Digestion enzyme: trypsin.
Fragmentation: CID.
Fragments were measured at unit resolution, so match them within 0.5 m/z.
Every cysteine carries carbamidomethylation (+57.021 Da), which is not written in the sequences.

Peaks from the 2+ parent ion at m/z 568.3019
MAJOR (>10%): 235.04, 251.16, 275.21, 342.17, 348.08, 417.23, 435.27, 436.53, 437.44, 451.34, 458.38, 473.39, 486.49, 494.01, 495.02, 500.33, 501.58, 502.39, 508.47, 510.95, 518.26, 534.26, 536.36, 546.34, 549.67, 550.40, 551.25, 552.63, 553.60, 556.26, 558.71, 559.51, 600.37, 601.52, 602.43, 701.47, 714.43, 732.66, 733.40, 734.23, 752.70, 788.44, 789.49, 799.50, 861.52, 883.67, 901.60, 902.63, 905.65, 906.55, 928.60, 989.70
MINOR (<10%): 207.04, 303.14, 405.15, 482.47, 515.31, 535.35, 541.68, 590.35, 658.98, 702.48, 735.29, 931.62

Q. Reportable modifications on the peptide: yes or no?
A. Modifications to report: none.

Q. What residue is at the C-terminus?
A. Glutamine, i.e. Q.

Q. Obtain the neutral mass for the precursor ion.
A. The expression (m/z − 1.00728) × 2 evaluates to 1134.589 Da.

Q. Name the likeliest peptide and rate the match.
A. YAISTPVEKQ
Reliability: 99%

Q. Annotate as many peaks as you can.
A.
600.37	y_5
788.44	y_7
559.51	prec-H2O++
901.60	y_8
701.47	y_6
518.26	b_5-H2O
451.34	y_8++
601.52	y_5 iso1
235.04	b_2
536.36	b_5
789.49	y_7 iso1
417.23	b_4-H2O
989.70	b_9
275.21	y_2
435.27	b_4
902.63	y_8 iso1
714.43	b_7-H2O
861.52	b_8
702.48	y_6 iso1

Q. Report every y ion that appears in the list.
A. y2, y5, y6, y7 and y8.

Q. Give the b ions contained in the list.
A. b2, b4, b5, b8 and b9.

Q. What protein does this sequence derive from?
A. Pyruvate dehydrogenase E1 component subunit alpha (pdhA, P21881), residues 207 to 216.

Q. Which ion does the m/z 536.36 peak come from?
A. At m/z 536.36: b_5, corresponding to the first 5 residues (YAIST), charge 1+.